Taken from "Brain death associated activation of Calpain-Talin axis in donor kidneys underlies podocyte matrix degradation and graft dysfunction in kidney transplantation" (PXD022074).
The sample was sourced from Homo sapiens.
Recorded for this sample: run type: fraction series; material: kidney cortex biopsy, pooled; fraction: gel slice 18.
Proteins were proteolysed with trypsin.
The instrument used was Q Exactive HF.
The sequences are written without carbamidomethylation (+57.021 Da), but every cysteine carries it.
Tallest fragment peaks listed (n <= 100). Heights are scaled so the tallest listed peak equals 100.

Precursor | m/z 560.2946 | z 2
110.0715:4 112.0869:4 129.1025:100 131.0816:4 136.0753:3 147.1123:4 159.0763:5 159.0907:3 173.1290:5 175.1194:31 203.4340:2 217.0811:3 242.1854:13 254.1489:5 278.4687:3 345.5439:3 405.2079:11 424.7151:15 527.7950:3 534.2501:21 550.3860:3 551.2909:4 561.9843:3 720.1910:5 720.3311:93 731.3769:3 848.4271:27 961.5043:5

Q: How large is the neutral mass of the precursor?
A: Evaluating 2 × (m/z − 1.00728) gives 1118.575 Da.

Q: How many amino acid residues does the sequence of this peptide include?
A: 9 amino acid residues.

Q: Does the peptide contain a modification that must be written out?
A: None.

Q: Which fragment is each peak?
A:
ion	m/z
y(1)	175.1194
y(3)	405.2079
y(4)	534.2501
y(5)	720.3311
y(6)	848.4271
y(6)++	424.7151
y(7)	961.5043
b(2)	159.0763
b(3)-H2O	254.1489
a(2)	131.0816
p-H2O++	551.2909
int(LK)	242.1854
imm R-NH3	112.0869
imm W	159.0907

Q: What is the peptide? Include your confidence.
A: ASLKWETER
Confidence: 0.99
Could also be: none found

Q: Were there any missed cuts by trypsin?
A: 1 in total, after K4.